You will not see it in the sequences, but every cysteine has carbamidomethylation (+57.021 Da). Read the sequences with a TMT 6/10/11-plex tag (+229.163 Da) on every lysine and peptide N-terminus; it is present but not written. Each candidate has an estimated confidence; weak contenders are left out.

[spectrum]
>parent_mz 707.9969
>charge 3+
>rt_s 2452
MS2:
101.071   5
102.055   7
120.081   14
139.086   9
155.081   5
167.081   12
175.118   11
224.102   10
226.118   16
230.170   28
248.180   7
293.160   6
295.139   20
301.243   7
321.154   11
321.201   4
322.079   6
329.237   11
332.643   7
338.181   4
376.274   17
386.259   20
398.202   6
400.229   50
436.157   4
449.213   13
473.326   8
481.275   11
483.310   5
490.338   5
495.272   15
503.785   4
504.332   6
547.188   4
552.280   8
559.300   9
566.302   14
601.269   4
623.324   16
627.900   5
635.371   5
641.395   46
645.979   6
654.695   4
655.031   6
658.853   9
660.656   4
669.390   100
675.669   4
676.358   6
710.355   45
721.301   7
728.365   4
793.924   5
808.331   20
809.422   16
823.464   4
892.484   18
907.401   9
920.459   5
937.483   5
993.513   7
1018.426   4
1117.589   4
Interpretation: VGPWPGS(+79.97)PQVSGPS(+79.97)PGAR (99%)
Chemical formula: C85[13C]4H139N24[15N]O31P2
Theoretical neutral mass: 2120.9649 Da
Intensity explained: 64%
Bonds covered: 11 of 17
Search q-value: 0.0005
Protein match: Mediator of RNA polymerase II transcription subunit 14 (med14, A0A8M1PFL7)
Location: 1078-1095
Taxon: Danio rerio
Neutral mass: 2120.969 Da
Residues whose order the peaks leave open: P5-G6, S7-Q9, P13-S14, P15-A17
Peak labels:
101.071: imm(Q)
155.081: internal GP
175.118: y1
226.118: internal PQ
230.170: cleaved tag
301.243: a1
322.079: internal PGS(+79.97)
329.237: b1
332.643: y6 2+
386.259: b2
400.229: y4
483.310: b3
547.188: internal PGS(+79.97)PQ
566.302: y6-H3PO4
601.269: y12-H3PO4 2+
623.324: y7-H3PO4
641.395: a4
669.390: b4
710.355: y8-H3PO4
721.301: y7
808.331: y8
809.422: y9-H3PO4
823.464: b6
892.484: b7-H3PO4
907.401: y9
937.483: y10-H3PO4
1018.426: y10-NH3
1117.589: b9-H3PO4

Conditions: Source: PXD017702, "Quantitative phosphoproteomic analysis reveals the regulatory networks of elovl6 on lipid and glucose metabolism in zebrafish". Biological source: Danio rerio. Conditions of this sample: material: liver; extract: IMAC phosphopeptide enrichment; tmt mix: wild type and elovl6 knockout livers. Enzymatic digestion was performed using trypsin. Which instrument and fragmentation? Q Exactive Plus and HCD.